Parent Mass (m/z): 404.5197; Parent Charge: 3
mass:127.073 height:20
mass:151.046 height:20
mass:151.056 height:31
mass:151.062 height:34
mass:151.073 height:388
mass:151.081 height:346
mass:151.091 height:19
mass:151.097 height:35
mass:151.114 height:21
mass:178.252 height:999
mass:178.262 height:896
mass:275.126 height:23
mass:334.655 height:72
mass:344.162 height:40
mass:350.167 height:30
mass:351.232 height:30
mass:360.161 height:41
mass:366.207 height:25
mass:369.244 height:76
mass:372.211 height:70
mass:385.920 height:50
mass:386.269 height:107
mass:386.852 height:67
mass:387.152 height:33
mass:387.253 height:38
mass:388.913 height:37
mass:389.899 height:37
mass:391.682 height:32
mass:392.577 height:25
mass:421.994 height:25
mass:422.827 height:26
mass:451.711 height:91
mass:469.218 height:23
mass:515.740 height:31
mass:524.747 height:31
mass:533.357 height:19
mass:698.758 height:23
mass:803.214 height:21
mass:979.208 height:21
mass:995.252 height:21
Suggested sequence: HHHQQPHQY - 90%
Modified residues: none; Elemental formula: C53H70N20O14; Theoretical neutral mass: 1210.5380 Da; Matched intensity: 6%; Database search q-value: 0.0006; From protein: FMR1-interacting protein NUFIP2 (NUFIP2, Q7Z417); Organism: Homo sapiens; Precursor neutral mass: 1210.537 Da
What each peak is:
469.218: y7^2
275.126: b2
334.655: b5^2
451.711: b7^2
515.740: b8^2

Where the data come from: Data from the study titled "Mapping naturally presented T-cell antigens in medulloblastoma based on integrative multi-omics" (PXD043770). The analysed material came from Homo sapiens. The sample: material: brain tumor tissue; clinical group: medulloblastoma; extract: HLA class I immunoprecipitation (W6/32). Digestion: none; peptides measured without protease treatment. Spectra from Orbitrap Fusion Lumos, fragmentation method CID.